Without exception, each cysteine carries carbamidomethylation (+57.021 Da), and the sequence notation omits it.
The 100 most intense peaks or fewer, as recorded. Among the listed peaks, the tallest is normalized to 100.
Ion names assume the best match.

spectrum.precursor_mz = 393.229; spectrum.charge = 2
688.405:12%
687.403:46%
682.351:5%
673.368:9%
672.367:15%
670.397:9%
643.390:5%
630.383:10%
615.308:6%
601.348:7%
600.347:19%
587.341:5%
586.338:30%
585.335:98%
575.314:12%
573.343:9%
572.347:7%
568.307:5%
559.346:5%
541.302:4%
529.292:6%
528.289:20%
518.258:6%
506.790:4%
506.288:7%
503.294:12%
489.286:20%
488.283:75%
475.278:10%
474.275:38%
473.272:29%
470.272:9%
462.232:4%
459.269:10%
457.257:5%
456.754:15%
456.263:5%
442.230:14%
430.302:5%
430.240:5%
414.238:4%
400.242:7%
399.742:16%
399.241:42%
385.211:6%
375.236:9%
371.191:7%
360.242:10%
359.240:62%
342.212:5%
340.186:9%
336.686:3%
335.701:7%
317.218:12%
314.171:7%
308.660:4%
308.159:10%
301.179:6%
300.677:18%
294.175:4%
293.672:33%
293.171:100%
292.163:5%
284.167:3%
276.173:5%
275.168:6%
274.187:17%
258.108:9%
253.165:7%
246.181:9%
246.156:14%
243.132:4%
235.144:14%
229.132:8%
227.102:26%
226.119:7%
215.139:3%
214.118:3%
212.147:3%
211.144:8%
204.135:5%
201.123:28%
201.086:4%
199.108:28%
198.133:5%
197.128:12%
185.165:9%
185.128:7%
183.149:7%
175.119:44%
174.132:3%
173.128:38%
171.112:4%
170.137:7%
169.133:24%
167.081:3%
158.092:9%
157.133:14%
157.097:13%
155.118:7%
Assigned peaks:
157.133 → LA-28 internal
158.092 → y1-17
173.128 → a2
174.132 → a2 M+1
175.119 → y1
185.128 → LA internal
199.108 → PE-28 internal
201.123 → b2
215.139 → EL-28 internal
227.102 → PE internal
229.132 → y2-17
243.132 → EL internal
246.156 → y2
284.167 → y5-18^2
293.171 → y5^2
293.672 → y5^2 M+1
294.175 → y5^2 M+2
314.171 → ELA internal
336.686 → y6^2
340.186 → PEL internal
342.212 → y3-17
359.240 → y3
360.242 → y3 M+1
470.272 → y4-18
488.283 → y4
489.286 → y4 M+1
568.307 → y5-17
585.335 → y5
586.338 → y5 M+1
587.341 → y5 M+2
672.367 → y6
673.368 → y6 M+1
Rank 1: LSPELAR
Estimated confidence: confident
Other possibilities: nothing close
PTMs: none
Matched intensity: 51%
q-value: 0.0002
Order not fixed by the main ion series: none

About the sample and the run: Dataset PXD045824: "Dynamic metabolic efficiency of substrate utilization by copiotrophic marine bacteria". The study's record names Alteromonas macleodii and Ruegeria pomeroyi DSS-3. Sample conditions: strain: DSS-3; material: cells; medium: acetate. Peptides were generated by digestion with trypsin. Measurements were performed with Orbitrap Fusion as the instrument.